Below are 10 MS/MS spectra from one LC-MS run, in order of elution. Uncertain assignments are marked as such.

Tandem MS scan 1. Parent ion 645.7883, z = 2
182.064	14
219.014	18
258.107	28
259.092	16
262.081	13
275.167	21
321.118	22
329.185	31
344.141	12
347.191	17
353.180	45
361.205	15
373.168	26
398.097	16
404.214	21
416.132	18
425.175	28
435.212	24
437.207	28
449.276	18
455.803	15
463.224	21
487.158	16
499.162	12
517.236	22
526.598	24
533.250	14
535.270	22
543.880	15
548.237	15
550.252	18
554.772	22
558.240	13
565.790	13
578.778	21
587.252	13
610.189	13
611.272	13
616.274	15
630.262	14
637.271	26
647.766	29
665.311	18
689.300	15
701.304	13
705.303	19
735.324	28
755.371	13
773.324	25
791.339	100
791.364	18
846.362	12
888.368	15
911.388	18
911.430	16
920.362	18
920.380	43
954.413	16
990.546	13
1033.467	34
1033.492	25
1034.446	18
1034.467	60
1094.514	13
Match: EQLEEEE(+57.02)EAK [uncertain, 40%]; alternatively EQLEEEEE(+57.02)AK [outside chance, 25%]
Ions assigned (best match): 258.107 = b2; 329.185 = y3-H2O; 347.191 = y3; 353.180 = b3-H2O; 517.236 = y8²⁺; 533.250 = y4; 637.271 = precursor-NH3²⁺; 773.324 = y6-H2O; 791.339 = y6; 920.380 = y7; 1033.467 = y8

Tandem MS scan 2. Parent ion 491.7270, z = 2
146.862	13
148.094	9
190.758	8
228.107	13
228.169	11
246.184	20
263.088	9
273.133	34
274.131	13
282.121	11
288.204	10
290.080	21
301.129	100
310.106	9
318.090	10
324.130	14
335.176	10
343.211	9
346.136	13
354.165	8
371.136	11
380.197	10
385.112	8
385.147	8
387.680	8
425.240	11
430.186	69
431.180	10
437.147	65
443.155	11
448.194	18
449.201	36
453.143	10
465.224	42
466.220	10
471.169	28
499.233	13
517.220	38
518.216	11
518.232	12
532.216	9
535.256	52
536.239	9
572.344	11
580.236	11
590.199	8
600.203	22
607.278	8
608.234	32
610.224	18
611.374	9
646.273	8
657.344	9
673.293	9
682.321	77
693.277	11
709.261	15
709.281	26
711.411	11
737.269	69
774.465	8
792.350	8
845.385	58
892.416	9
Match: HYFC(+57.02)EVK [probable, 95%]
Elemental formula: C45H63N11O12S
Precursor error: +1.6 ppm
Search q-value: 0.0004
Ions assigned: 228.169 = y2-H2O; 246.184 = y2; 273.133 = a2; 290.080 = internal C(+57.02)E; 301.129 = b2; 430.186 = b3-H2O; 437.147 = internal FC(+57.02)E; 448.194 = b3; 471.169 = internal YFC(+57.02); 518.232 = y4-NH3; 535.256 = y4; 580.236 = a4; 608.234 = b4; 682.321 = y5; 737.269 = b5; 845.385 = y6

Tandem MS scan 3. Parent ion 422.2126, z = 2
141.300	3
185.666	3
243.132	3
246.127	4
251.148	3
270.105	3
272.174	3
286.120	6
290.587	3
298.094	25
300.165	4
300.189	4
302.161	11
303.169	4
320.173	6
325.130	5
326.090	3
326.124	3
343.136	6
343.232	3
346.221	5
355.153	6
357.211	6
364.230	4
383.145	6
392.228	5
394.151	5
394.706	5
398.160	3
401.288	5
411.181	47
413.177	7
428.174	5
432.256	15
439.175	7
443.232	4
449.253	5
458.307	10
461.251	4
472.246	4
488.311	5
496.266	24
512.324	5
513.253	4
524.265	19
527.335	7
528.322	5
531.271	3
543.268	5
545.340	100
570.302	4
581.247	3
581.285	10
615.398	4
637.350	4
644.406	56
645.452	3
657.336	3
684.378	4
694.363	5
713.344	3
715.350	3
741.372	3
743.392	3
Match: LC(+57.02)HLLGM [favoured, 80%]
Ions assigned: 246.127 = a2; 411.181 = b3; 524.265 = b4; 570.302 = y5; 637.350 = b5

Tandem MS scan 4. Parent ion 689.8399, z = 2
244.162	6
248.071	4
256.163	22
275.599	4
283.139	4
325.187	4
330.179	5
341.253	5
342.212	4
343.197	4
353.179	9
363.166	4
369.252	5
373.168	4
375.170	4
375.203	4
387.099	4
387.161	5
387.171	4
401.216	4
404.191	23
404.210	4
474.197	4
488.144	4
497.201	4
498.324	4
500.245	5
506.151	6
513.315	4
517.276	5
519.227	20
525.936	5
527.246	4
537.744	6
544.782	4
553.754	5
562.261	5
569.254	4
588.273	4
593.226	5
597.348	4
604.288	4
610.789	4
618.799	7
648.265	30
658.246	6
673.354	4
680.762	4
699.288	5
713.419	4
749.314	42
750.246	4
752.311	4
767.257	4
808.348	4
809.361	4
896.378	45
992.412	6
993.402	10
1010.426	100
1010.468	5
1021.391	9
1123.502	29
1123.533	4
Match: AALINFTEDC(+57.02)PK [secure, 99%]
Elemental formula: C60H95N15O20S
Precursor error: +3.9 ppm
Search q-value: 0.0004
Ions assigned: 244.162 = y2; 256.163 = b3; 341.253 = a4; 363.166 = internal NFT; 369.252 = b4; 375.203 = internal INF; 387.171 = y3-NH3; 404.191 = y3; 497.201 = y8-NH3²⁺; 506.151 = internal TEDC(+57.02); 519.227 = y4; 553.754 = y9-NH3²⁺; 562.261 = y9²⁺; 618.799 = y10²⁺; 648.265 = y5; 749.314 = y6; 896.378 = y7; 992.412 = y8-H2O; 993.402 = y8-NH3; 1010.426 = y8; 1123.502 = y9

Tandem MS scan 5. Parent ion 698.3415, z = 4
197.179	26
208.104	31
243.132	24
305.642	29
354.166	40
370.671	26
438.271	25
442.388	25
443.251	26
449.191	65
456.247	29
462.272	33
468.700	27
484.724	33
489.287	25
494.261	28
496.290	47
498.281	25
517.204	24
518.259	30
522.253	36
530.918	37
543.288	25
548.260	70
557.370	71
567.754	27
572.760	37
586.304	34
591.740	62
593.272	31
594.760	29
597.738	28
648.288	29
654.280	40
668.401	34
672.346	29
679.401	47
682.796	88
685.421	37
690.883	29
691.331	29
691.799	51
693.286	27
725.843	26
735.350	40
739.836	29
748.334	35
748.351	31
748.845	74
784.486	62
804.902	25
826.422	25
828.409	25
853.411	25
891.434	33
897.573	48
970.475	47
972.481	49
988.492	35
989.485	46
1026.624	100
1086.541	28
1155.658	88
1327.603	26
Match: (+57.02)-LYGDQC(+57.02)HHNLSLLPPPTELVC(+57.02)NR [outside chance, 20%]; alternatively LYGDQC(+57.02)HH(+57.02)NLSLLPPPTELVC(+57.02)NR [outside chance, 10%]; alternatively LYGDQC(+57.02)H(+57.02)HNLSLLPPPTELVC(+57.02)NR [outside chance, 10%]
Ions assigned (best match): 443.251 = internal TELV; 449.191 = y3; 522.253 = internal PPPTE; 548.260 = y4; 591.740 = b9²⁺; 648.288 = b10²⁺; 682.796 = b11-H2O²⁺; 691.799 = b11²⁺; 739.836 = b12-NH3²⁺; 748.334 = b12²⁺; 853.411 = b14²⁺; 891.434 = y7; 970.475 = y8-H2O; 988.492 = y8

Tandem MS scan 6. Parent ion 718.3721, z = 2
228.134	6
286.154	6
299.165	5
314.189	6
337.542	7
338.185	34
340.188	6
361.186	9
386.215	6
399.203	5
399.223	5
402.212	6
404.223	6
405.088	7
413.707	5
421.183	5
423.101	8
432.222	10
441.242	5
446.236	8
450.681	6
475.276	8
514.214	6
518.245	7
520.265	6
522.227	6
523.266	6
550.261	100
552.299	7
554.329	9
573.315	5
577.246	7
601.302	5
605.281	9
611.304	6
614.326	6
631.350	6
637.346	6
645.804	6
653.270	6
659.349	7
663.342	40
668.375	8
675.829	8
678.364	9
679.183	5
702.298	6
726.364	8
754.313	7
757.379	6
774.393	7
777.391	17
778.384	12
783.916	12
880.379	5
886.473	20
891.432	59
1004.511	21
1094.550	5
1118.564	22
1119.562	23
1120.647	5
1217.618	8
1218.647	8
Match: AFVNLNNIPDYR [secure, 99%]
Elemental formula: C65H98N18O19
Precursor error: +2.8 ppm
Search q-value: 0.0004
Ions assigned: 228.134 = internal NL; 338.185 = y2; 361.186 = internal FVN; 432.222 = b4; 441.242 = internal VNLN; 550.261 = y4; 631.350 = a6; 659.349 = b6; 663.342 = y5; 777.391 = y6; 886.473 = b8; 891.432 = y7; 1004.511 = y8; 1118.564 = y9; 1119.562 = y9+i; 1217.618 = y10

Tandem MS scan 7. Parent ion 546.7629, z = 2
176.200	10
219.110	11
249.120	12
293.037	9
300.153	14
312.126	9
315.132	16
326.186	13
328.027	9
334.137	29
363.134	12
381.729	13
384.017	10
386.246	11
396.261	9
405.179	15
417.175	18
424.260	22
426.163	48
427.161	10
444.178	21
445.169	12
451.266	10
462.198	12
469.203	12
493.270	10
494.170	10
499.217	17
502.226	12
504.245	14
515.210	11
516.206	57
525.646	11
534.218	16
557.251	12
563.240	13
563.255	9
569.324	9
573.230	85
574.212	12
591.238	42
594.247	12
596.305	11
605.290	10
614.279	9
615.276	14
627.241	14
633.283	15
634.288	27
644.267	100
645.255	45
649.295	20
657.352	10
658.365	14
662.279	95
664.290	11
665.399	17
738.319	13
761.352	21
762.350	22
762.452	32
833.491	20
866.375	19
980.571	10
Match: EQADFAVEAL [uncertain, 60%]
Ions assigned: 300.153 = internal AVE; 315.132 = internal QAD; 334.137 = internal ADF; 405.179 = internal ADFA; 426.163 = b4-H2O; 444.178 = b4; 462.198 = internal QADF; 573.230 = b5-H2O; 574.212 = b5-NH3; 591.238 = b5; 644.267 = b6-H2O; 645.255 = b6-NH3; 662.279 = b6; 761.352 = b7

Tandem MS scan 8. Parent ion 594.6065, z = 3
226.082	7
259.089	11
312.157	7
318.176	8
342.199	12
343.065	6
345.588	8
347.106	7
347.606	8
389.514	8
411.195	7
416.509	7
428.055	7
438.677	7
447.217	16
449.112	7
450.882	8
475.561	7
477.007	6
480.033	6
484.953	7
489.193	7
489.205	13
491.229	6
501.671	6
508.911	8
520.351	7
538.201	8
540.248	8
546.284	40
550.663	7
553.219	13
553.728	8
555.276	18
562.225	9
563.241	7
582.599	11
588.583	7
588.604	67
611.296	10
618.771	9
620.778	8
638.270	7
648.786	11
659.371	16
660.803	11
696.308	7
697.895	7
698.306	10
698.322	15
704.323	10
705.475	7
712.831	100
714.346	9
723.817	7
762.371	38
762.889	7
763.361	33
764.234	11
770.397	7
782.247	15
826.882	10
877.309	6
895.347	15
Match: no peptide assigned

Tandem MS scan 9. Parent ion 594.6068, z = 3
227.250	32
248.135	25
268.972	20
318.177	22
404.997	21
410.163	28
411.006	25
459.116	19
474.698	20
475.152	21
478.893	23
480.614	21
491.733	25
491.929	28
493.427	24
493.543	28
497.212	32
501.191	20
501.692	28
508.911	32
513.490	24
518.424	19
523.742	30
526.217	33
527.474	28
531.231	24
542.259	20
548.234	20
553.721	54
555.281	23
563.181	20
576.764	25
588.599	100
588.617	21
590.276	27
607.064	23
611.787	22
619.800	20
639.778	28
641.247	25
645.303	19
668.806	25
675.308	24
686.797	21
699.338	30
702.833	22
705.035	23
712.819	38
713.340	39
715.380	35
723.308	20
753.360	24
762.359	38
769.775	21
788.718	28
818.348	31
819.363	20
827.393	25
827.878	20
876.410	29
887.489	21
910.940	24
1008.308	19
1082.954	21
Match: no confident match

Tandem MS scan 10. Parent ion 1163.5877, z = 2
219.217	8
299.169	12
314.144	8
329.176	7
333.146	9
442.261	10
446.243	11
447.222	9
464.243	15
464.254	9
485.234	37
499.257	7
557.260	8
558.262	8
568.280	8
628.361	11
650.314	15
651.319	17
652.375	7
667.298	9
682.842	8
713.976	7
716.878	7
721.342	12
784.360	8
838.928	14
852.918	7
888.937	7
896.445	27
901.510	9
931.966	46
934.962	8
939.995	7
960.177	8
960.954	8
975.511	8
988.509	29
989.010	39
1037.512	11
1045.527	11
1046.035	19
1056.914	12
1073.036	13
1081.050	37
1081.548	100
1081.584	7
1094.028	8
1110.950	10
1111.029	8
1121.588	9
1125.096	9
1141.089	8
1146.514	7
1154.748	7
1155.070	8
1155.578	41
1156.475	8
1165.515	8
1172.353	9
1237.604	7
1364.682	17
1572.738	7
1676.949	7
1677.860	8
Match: SGLAIVSQHDLDQLQADAINAF [secure, 99%]
Elemental formula: C101H160N28O35
Precursor error: +0.3 ppm
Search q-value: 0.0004
Ions assigned: 299.169 = internal AIN; 329.176 = b4; 442.261 = b5; 447.222 = y4-NH3; 464.254 = y4; 485.234 = internal DQLQ; 628.361 = b7; 650.314 = y6; 682.842 = b13²⁺; 721.342 = y7; 838.928 = b16²⁺; 896.445 = b17²⁺; 931.966 = b18²⁺; 988.509 = b19²⁺; 989.010 = b19²⁺+i; 1045.527 = b20²⁺; 1046.035 = b20²⁺+i; 1081.050 = b21²⁺; 1121.588 = b11; 1155.070 = precursor-NH3²⁺; 1364.682 = b13

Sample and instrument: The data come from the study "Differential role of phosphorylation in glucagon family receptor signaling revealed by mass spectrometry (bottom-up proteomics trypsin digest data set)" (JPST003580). Biological source: Homo sapiens. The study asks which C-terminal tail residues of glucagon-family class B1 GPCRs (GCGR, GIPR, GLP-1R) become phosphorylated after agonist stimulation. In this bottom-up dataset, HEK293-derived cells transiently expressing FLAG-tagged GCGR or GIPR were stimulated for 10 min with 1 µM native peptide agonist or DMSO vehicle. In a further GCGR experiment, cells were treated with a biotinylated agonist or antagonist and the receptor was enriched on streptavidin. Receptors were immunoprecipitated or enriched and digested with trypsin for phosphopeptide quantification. Sample conditions: strain: FreeStyle 293-F; material: cells; treatment: glucagon (1-29); dose: 1 µM; time: 10 min. Proteins were proteolysed with trypsin.